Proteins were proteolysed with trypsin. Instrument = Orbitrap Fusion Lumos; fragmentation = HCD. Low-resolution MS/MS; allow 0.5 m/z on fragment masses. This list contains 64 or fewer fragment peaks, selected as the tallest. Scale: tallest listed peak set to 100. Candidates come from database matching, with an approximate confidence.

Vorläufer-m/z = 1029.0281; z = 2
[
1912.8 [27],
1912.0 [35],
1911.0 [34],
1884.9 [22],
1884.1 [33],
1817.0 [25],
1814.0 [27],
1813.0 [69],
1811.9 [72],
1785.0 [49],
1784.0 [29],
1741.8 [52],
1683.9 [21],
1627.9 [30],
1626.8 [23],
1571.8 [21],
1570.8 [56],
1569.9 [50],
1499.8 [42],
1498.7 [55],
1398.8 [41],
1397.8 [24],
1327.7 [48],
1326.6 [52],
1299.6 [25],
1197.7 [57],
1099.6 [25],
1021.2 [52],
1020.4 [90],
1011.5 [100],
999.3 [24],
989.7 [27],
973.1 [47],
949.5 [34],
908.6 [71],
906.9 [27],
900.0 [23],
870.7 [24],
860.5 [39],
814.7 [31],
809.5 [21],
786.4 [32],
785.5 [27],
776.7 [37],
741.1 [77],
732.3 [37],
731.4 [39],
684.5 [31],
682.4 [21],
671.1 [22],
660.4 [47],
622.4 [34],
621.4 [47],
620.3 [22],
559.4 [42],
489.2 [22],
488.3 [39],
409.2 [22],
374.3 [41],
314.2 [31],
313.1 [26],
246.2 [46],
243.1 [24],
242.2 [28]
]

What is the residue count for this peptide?
20 residues in total.

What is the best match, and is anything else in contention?
- LQAELEEREVEATAGGGAVK: almost certain

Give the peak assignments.
242.2,b2
246.2,y2
313.1,b3
374.3,y4
488.3,y6
559.4,y7
660.4,y8
684.5,b6
731.4,y9
785.5,a7 or b14++
860.5,y10
908.6,y18++
1020.4,parent-H2O++
1197.7,b10
1326.6,b11
1327.7,b11 13C
1397.8,b12
1498.7,b13
1499.8,b13 13C
1569.9,b14
1570.8,b14 13C
1626.8,b15
1683.9,b16
1784.0,a18
1811.9,b18
1813.0,b18 13C
1911.0,b19
1912.0,b19 13C

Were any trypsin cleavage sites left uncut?
1, on the C-terminal side of R8.

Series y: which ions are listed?
y2, y4, y6, y7, y8, y9, y10 and y18.

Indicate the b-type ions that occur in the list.
b2, b3, b6, b10, b11, b12, b13, b14, b15, b16, b18 and b19.